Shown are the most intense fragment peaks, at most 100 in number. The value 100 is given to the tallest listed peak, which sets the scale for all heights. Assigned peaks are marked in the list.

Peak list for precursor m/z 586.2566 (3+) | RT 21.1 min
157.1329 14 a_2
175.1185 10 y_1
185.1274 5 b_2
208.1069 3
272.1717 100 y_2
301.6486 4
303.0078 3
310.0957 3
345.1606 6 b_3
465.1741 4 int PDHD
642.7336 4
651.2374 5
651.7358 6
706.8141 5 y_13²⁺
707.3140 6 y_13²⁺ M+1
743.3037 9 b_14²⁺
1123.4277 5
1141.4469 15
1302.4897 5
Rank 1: ALC(cam)PDHDSDSSGKDPR [probable, 90%]
PTMs: carbamidomethylation on C3 | Molecular formula: C69H109N23O29S | Error: -0.1 ppm | Matched intensity: 75% | From protein: Zinc transporter ZIP6 (SLC39A6, Q13433) | Residues: 144-159 | Precursor neutral mass: 1755.748 Da

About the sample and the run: The sample was obtained from Homo sapiens. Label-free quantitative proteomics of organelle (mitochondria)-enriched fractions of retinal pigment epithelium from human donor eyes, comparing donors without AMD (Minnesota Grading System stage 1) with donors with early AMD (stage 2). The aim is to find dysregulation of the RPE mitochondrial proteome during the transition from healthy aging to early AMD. Recorded for this sample: material: retinal pigment epithelium, organelle-enriched fraction; clinical group: no AMD (Minnesota Grading System stage 1). Digest: trypsin. The measurements were made on Orbitrap Fusion Lumos.